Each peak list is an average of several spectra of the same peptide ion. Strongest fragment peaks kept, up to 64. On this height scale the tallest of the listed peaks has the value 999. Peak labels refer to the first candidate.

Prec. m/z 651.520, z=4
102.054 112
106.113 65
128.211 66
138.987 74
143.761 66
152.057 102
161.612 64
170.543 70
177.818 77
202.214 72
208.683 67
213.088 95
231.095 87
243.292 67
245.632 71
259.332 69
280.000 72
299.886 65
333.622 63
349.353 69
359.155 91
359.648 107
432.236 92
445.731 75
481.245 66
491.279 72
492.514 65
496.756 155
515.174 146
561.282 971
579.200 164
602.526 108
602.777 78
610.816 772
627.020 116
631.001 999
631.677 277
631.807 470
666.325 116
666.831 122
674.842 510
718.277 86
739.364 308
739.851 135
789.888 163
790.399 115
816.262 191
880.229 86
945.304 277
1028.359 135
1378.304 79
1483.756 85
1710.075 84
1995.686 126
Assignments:
432.236  y6++
496.756  y7++ +E
561.282  y8++ +E
610.816  y9++ +V
674.842  y10++ +Q
739.364  y11++ +E
816.262  b5
945.304  b6 +E
666.325  y10-NH3++
627.020  p-H3PO4++++
213.088  internal ET-H2O
231.095  internal ET
102.054  immonium E
666.831  y10-NH3++ isotope
Possible identities: {"[+144.1021]-S[+79.9663]NTC[+57.0215]EET[+79.9663]EQVEETSNNK[+144.1021]R": "80%", "[+144.1021]-SNT[+79.9663]C[+57.0215]EET[+79.9663]EQVEETSNNK[+144.1021]R": "5%"}
These differ only in where the modification sits.

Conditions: The material is from Plasmodium falciparum. The experiment used HCD for fragmentation.